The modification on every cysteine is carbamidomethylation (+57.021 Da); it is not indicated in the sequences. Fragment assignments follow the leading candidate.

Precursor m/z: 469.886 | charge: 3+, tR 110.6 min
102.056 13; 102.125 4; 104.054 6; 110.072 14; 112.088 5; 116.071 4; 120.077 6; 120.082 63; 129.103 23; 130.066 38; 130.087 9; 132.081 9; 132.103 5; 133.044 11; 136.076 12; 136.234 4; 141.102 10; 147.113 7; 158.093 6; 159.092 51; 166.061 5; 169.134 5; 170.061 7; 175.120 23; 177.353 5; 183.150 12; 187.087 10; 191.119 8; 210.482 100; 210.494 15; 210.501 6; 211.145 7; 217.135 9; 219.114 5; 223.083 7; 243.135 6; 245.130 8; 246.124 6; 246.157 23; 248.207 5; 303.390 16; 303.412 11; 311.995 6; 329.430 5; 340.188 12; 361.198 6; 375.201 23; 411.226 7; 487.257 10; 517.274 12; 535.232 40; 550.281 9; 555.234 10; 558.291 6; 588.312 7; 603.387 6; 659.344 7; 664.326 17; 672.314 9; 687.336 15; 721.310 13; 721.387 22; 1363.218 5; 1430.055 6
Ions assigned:
m/z 102.056: Imm-E
m/z 112.088: Imm-R-NH3
m/z 120.082: Imm-F
m/z 133.044: Imm-C(cam)
m/z 158.093: y1-NH3+
m/z 159.092: Imm-W
m/z 175.120: y1+
m/z 217.135: a2+
m/z 245.130: b2+
m/z 246.157: y2+
m/z 340.188: PLE internal
m/z 375.201: y3+
m/z 411.226: PLEA internal
m/z 487.257: b4+
m/z 535.232: y4+
m/z 558.291: b5+
m/z 659.344: a6+
m/z 687.336: b6+
m/z 721.310: y5+
Putative peptide: FPLEAEWCEAR (confident)
Mods: only the fixed ones | Formula: C63H90N16O19S | Calculated monoisotopic mass: 1406.6289 Da | Matched intensity: 40% | Bonds covered: 8 of 10 | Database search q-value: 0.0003 | Protein: NADH dehydrogenase [ubiquinone] 1 alpha subcomplex subunit 10, mitochondrial (ND-42, P91929) | Position in protein: 326-336 | Taxon: Drosophila melanogaster | Precursor neutral mass: 1406.636 Da | Stretches of unproven order: F1-P2, L3-E4

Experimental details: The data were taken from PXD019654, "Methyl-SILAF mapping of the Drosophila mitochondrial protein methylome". organism=Drosophila melanogaster. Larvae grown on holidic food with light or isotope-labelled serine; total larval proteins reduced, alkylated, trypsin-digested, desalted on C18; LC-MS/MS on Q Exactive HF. Peptides were produced with trypsin as the protease. Fragment ions were generated by HCD.